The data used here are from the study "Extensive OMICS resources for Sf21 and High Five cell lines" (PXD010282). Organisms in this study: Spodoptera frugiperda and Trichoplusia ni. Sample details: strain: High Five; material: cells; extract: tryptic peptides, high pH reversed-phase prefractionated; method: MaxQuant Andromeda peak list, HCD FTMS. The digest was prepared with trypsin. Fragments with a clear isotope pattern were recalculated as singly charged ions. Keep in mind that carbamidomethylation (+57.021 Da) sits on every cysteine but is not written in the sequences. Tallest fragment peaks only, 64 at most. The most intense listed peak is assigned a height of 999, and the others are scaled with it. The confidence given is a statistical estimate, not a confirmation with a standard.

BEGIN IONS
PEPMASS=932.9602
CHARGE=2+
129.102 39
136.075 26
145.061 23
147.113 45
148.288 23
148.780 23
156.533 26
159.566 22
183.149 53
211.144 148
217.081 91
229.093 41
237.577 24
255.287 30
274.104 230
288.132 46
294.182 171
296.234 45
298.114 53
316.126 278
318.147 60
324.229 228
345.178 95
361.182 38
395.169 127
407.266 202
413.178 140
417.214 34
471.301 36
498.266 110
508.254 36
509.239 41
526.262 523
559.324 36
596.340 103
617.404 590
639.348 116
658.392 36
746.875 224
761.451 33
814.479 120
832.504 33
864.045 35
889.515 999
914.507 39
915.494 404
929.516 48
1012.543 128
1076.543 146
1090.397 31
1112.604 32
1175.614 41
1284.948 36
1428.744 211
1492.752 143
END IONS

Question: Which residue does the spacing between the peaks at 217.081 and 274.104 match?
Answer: The separation is 57.023, consistent with glycine (G) at residue mass 57.021.

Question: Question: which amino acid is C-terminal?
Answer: It is arginine (R).

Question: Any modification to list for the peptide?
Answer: Modified: yes (oxidation on M9).

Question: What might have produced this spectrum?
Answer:
1. SEGVPGYVM(+15.99)DGVVVVGER (prob. 99%)

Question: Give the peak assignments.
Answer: y3 +GER 361.18; y5 +VV 559.32; y6 +V 658.39; y8 +GV 814.48; y9 +D 929.52; y10 +M(+15.99) 1076.54; y11 +V 1175.61; y14 +PGY 1492.75; y14++ 746.88; b2 +SE 217.08; b3 +G 274.10; y10-CH4SO 1012.54; y14-CH4SO 1428.74; b6-H2O 509.24; immonium Y 136.08